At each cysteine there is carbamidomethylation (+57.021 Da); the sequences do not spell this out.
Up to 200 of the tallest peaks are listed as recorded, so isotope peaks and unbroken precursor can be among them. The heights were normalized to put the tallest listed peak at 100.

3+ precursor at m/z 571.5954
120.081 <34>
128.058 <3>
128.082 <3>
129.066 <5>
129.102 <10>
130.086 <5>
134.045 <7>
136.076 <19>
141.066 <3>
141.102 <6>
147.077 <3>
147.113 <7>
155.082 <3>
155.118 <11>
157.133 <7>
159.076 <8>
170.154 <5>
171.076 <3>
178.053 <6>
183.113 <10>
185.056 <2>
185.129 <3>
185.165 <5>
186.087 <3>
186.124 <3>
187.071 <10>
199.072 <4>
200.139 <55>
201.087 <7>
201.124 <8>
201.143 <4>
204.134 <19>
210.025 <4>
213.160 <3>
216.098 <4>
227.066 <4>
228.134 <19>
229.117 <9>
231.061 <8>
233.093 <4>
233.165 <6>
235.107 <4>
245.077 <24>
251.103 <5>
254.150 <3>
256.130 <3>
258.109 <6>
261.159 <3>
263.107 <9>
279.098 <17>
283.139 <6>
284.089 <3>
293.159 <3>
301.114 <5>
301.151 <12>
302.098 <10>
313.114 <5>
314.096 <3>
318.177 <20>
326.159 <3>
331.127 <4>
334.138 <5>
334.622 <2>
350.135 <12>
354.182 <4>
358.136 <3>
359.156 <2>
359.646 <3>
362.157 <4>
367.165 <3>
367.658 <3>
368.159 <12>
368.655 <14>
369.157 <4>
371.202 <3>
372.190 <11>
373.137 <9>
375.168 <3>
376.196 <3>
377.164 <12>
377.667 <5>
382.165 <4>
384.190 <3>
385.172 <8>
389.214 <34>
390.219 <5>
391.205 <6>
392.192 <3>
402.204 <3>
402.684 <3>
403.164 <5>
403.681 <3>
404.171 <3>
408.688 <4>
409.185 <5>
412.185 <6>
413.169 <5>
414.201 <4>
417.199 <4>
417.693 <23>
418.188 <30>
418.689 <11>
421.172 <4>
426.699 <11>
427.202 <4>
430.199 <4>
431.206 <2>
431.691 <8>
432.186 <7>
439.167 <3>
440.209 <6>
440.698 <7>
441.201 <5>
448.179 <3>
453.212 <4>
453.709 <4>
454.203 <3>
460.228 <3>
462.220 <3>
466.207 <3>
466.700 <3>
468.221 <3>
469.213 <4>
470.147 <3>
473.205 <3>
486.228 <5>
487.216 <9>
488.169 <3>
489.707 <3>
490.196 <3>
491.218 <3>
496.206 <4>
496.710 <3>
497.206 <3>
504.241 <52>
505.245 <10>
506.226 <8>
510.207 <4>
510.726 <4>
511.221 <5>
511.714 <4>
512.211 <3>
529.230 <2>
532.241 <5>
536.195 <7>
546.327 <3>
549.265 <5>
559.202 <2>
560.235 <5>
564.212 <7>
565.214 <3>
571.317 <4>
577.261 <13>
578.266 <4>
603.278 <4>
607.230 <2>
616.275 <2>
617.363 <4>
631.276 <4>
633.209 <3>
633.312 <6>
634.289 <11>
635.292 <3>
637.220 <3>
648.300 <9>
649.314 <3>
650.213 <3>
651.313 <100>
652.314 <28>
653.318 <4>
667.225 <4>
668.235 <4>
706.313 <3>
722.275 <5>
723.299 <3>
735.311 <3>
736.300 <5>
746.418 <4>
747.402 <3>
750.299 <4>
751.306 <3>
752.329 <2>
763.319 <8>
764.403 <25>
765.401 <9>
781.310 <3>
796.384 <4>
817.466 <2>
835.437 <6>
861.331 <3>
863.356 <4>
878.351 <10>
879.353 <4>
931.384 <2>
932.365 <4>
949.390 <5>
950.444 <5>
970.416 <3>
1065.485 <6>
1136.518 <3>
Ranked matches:
  NIYDAADDALFDANGK (prob. 99%)
Calculated mass: 1711.7689 Da
Error: -2.7 ppm
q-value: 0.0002
Protein match: Putative RagA protein (PBR_0001, D8DXH1)
Location: 302-317
Order taken from the database: N1-I2, Y3-D4
Identified fragments: 147.113 is y1; 204.134 is y2; 318.177 is y3; 389.214 is y4; 504.241 is y5; 651.313 is y6; 326.159 is y6^2+; 764.403 is y7; 835.437 is y8; 1065.485 is y10; 1136.518 is y11; 228.134 is b2; 506.226 is b4; 577.261 is b5; 648.300 is b6; 763.319 is b7; 878.351 is b8; 949.390 is b9; 129.102 is y1-H2O; 130.086 is y1-NH3; 186.124 is y2-H2O; 301.151 is y3-NH3; 371.202 is y4-H2O; 372.190 is y4-NH3; 486.228 is y5-H2O; 487.216 is y5-NH3; 634.289 is y6-NH3; 560.235 is b5-NH3; 631.276 is b6-NH3; 861.331 is b8-NH3; 931.384 is b9-H2O; 932.365 is b9-NH3; 200.139 is a2; 549.265 is a5; 157.133 is AL-CO internal; 159.076 is DA-CO internal; 185.129 is AL internal; 186.087 is AN internal; 187.071 is DA internal; 231.061 is DD internal; 233.165 is LF-CO internal; 251.103 is YD-CO internal; 258.109 is DAA internal; 261.159 is LF internal; 279.098 is YD internal; 301.114 is DAN internal; 302.098 is ADD internal; 334.138 is FDA internal; 350.135 is YDA internal; 358.136 is DANG internal; 373.137 is DAAD internal; 421.172 is YDAA internal; 448.179 is FDAN internal; 120.081 is immonium F; 136.076 is immonium Y; 201.143 is a2 isotope; 390.219 is y4 isotope; 505.245 is y5 isotope; 578.266 is b5 isotope; 635.292 is y6-NH3 isotope; 652.314 is y6 isotope; 653.318 is y6 2nd isotope; 765.401 is y7 isotope; 879.353 is b8 isotope

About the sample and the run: Source organism: Segatella baroniae B14. The sample: strain: B14; material: cells; medium: M2-B. Digestion was done with trypsin. The instrument in this experiment was Q Exactive HF; ions were fragmented by HCD.